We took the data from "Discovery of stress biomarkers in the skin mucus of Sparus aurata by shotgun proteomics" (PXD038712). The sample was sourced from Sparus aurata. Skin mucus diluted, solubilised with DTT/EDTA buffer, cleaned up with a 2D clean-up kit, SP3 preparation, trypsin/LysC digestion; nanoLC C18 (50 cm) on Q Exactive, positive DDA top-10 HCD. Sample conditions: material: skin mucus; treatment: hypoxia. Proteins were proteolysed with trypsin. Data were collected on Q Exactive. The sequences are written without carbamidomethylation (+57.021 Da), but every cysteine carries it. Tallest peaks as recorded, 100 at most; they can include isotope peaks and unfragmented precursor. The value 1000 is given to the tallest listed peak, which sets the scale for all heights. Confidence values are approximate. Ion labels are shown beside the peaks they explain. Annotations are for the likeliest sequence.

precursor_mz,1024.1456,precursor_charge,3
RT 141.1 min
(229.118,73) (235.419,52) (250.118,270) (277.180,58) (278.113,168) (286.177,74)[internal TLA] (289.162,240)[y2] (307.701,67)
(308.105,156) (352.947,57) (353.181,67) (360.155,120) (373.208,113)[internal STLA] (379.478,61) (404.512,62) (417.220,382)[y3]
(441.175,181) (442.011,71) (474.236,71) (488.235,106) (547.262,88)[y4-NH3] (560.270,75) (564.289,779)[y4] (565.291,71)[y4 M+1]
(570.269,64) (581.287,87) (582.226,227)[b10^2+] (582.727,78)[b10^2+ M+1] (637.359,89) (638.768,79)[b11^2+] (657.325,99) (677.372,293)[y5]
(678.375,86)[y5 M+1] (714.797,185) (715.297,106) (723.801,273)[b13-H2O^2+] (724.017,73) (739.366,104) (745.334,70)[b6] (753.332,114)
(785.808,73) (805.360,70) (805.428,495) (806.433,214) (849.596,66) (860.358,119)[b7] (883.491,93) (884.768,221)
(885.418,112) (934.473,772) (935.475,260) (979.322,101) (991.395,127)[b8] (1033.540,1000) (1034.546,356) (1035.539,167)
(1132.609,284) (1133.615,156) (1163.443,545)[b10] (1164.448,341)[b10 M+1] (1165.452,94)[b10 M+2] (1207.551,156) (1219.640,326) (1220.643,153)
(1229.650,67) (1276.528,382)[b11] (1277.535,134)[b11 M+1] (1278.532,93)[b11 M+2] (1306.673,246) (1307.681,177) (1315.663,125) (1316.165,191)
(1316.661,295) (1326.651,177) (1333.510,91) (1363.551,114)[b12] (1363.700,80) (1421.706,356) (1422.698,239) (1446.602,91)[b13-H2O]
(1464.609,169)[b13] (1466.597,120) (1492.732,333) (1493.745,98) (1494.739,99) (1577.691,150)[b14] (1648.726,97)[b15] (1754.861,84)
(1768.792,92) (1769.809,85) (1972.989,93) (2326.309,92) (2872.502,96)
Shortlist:
- IACDERDMGDISTLADSSVVEELFQNR [very strong, 99%]
Elemental formula: C126H204N36O49S2
Theoretical neutral mass: 3069.4019 Da
Error: +4.2 ppm
Explained intensity: 33%
Backbone bonds with an ion: 13 of 26
Protein match: Propionate--CoA ligase (ACSS2, A0A671Z0X7)
Protein's organism: Sparus aurata
Neutral mass: 3069.415 Da